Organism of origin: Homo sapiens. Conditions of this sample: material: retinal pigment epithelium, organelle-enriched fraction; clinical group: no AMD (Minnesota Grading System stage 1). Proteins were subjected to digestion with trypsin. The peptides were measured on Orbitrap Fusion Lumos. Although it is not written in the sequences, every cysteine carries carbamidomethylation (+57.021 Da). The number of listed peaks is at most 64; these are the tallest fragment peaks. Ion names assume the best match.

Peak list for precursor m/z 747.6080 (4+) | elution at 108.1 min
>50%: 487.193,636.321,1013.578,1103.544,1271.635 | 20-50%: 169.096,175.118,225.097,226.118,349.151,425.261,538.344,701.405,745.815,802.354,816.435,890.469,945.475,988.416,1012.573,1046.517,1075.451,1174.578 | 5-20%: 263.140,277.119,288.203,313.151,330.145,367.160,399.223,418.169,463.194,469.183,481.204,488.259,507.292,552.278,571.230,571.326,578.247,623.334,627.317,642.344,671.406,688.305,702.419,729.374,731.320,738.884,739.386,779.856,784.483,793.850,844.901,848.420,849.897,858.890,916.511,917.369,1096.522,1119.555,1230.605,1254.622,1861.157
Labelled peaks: {"y1": 175.118, "y2": 288.203, "y3": 425.261, "y4": 538.344, "y5": 701.405, "y6": 816.435, "y7": 945.475, "y8": 1046.517, "y9": 1103.544, "y9++": 552.278, "y10": 1174.578, "y11": 1271.635, "y11++": 636.321, "b2": 225.097, "b4": 487.193, "b6": 731.320, "b7": 802.354, "b8": 917.369, "b9": 988.416, "b10": 1075.451, "b13++": 688.305, "b14++": 745.815, "b16++": 858.890, "y11-NH3": 1254.622, "y11-H2O++": 627.317, "b4-H2O": 469.183, "b15-NH3++": 793.850, "b16-H2O++": 849.897, "PA internal": 169.096, "PAG internal": 226.118}
Peptide call: HSFDPFADASKGDDLLPAGTEDYIHIR
Match probability: 0.99
Modified residues: none; Formula: C133H195N35O44; Calculated monoisotopic mass: 2986.4097 Da; Share of listed intensity explained: 60%; Backbone bonds with an ion: 20 of 26; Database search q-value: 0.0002; Source protein: Eukaryotic translation initiation factor 1 (EIF1, P41567); Position in protein: 8-34; Species: Homo sapiens; Measured neutral mass: 2986.403 Da; Peptide ends: one end was not made by the enzyme; Residues the ladder does not order: H1-S2, F3-D4, P5-F6, K11-D13